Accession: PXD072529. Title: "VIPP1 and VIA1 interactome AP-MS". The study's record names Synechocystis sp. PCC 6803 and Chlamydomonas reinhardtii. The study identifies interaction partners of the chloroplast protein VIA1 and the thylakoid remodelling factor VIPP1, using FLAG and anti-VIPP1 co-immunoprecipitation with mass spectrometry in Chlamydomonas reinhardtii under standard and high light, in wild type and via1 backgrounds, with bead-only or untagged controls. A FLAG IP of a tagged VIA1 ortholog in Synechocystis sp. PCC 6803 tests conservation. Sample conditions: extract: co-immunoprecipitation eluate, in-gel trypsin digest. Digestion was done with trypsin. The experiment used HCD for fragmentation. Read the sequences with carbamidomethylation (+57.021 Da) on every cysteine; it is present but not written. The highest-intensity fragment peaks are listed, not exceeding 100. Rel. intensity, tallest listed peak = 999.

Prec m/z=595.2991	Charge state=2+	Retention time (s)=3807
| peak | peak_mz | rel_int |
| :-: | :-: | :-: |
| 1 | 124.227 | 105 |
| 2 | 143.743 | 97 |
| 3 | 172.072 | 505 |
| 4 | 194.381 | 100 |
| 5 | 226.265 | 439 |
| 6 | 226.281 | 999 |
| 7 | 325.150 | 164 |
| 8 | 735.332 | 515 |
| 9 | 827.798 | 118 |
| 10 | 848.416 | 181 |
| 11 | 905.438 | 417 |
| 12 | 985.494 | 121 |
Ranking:
  GNLGICLDAEK - strong
Chemical formula: C49H84N14O18S | Monoisotopic mass: 1188.5809 Da | Precursor error: +2.3 ppm | Species: Chlamydomonas reinhardtii | Observed mass: 1188.584 Da | Stretches of unproven order: G1-N2, C6-K11
Peak identities: b2 = 172.07; b4-NH3 = 325.15; y6 = 735.33; y7 = 848.42; y8 = 905.44